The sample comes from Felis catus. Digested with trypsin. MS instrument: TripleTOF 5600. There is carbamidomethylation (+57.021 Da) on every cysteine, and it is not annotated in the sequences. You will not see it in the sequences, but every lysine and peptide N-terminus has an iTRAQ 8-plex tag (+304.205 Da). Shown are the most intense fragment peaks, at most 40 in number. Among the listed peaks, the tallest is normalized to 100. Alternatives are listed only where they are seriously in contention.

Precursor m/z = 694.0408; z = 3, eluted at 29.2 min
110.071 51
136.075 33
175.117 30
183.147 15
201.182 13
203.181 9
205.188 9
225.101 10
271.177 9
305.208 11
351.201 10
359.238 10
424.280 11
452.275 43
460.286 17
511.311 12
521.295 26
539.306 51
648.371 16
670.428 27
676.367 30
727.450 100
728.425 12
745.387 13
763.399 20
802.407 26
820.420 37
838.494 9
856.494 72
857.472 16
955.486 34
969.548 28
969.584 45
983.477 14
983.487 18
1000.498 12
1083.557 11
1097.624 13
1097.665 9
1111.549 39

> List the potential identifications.
FSHSGYQLEGPITAIR (high)

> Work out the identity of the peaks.
110.071 = immonium H | 136.075 = immonium Y | 175.117 = y1 | 271.177 = y2-NH3 | 359.238 = y3 | 424.280 = a1 | 452.275 = b1 | 460.286 = y4 | 511.311 = a2 | 521.295 = b2-H2O | 539.306 = b2 | 648.371 = a3 | 670.428 = y6 | 676.367 = b3 | 727.450 = y7 | 745.387 = b4-H2O | 763.399 = b4 | 802.407 = b5-H2O | 820.420 = b5 | 838.494 = y8-H2O | 856.494 = y8 | 955.486 = a6 | 969.584 = y9 | 983.487 = b6 | 1097.624 = y10 | 1111.549 = b7

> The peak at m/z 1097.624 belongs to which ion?
The peak at m/z 1097.624 comes from y10, that is, the last 10 residues (QLEGPITAIR), charge 1+.

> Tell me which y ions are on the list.
y1, y3, y4, y6, y7, y8, y9 and y10.